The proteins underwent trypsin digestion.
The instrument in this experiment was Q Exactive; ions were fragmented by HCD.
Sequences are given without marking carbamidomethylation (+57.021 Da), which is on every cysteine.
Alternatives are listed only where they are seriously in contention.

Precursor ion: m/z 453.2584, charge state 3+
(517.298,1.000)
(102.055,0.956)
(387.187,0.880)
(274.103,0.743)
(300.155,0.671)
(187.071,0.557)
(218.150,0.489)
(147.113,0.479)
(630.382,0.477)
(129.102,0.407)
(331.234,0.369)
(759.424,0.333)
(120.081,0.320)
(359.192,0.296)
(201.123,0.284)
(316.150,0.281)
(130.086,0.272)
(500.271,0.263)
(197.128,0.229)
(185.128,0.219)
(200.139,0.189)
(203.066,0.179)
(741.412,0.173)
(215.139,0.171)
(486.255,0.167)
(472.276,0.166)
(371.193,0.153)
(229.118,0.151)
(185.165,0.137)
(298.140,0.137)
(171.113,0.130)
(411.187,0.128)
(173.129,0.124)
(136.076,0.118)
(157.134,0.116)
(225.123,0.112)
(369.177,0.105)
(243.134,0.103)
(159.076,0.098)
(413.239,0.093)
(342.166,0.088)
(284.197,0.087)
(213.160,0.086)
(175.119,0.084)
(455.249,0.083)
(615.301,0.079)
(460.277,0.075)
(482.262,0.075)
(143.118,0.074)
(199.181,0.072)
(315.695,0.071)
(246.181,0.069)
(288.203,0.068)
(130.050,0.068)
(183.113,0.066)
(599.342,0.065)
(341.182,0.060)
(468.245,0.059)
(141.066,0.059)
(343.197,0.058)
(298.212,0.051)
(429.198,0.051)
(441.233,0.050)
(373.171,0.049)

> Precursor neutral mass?
In daltons, 1356.753, from (m/z − 1.00728) × 3.

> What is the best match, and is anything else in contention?
ISDALVELGELAK - secure

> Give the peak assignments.
102.055,imm(E)
129.102,y1-H2O
130.086,y1-NH3
143.118,int(LG-CO)
147.113,y1
157.134,int(AL-CO)
159.076,int(DA-CO)
171.113,int(LG)
173.129,a2
183.113,b2-H2O
185.128,int(AL)
185.165,int(LV-CO)
187.071,int(DA)
200.139,y2-H2O
201.123,b2
203.066,int(SD)
213.160,int(LV)
215.139,int(EL-CO)
218.150,y2
225.123,int(EL-H2O)
229.118,int(VE)
243.134,int(EL)
274.103,int(SDA)
284.197,int(ALV)
298.140,b3-H2O
300.155,int(DAL)
315.695,y6++
316.150,b3
331.234,y3
359.192,a4
369.177,b4-H2O
371.193,int(GELA)
387.187,b4
413.239,int(ALVE)
429.198,int(ELGE)
460.277,y4
472.276,a5
482.262,b5-H2O
500.271,b5
517.298,y5
599.342,b6
630.382,y6
741.412,y7-H2O
759.424,y7

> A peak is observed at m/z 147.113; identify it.
The identity of the m/z 147.113 peak is y1: the last residue (K), charge 1+.

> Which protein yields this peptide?
Isocitrate dehydrogenase [NADP] (icd, B6EIM0), residues 64 to 76.

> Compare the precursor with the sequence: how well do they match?
Theoretical m/z 453.2573; mass error +2.4 ppm.

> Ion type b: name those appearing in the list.
b2, b3, b4, b5 and b6.